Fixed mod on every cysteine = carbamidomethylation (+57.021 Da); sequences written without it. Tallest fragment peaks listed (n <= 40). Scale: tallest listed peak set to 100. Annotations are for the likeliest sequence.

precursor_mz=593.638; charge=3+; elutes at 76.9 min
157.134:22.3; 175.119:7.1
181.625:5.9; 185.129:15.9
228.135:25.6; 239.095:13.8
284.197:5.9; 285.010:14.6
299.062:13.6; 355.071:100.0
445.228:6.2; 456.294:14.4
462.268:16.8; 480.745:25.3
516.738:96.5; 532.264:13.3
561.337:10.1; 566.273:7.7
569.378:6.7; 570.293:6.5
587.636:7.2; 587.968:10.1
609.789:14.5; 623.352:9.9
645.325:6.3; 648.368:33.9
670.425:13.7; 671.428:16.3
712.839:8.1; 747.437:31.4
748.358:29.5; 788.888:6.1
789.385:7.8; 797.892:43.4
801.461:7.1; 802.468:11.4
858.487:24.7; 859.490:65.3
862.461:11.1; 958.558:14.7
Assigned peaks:
175.12  y1
462.27  y4
561.34  y5
648.37  y6
747.44  y7
862.46  y8
712.84  y13^2+
748.36  y14^2+
797.89  y15^2+
532.26  y15^3+
185.13  b2
284.20  b3
788.89  y15-H2O^2+
789.39  y15-NH3^2+
157.13  a2
587.64  precursor-H2O^3+
587.97  precursor-NH3^3+
Peptide: AIVAIENPADVSVISSR plus a calcium ion in place of two protons (+37.947 Da), site not determined
Reliability: fairly confident

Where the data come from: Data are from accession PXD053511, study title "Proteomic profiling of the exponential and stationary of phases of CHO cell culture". This one is from Cricetulus griseus. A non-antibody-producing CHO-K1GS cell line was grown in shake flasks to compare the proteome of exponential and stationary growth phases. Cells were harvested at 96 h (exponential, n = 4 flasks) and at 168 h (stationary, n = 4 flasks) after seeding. Conditions of this sample: strain: CHO-K1GS (non-antibody producing); material: cell pellet; medium: CD FortiCHO with 4 mM L-glutamine; treatment: cycloheximide before harvest; dose: 100 µg/ml for 5 min; time: 96 h (exponential phase). The digest was prepared with trypsin. Acquisition: HCD on Orbitrap Eclipse.